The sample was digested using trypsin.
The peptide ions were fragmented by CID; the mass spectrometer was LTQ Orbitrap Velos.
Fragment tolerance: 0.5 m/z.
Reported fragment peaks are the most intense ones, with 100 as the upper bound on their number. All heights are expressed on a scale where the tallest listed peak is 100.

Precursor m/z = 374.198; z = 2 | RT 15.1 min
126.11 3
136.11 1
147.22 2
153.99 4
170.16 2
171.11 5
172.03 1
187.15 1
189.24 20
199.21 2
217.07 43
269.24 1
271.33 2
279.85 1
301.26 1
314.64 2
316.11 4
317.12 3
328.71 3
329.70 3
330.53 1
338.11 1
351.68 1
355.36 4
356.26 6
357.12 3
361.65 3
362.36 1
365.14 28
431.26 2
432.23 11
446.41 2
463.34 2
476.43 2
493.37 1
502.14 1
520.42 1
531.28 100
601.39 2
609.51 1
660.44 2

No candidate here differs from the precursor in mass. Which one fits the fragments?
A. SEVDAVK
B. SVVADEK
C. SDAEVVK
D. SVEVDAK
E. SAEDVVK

A
Matched fragment ions of the b and y series: 11 for A, 6 for B, 5 for C, 8 for D and 5 for E.

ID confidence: 99%
Fragment assignments:
y1	147.22
a2	189.24
b2-H2O	199.21
b2	217.07
b3	316.11
parent-H2O++	365.14
y4	432.23
y5	531.28
b6	601.39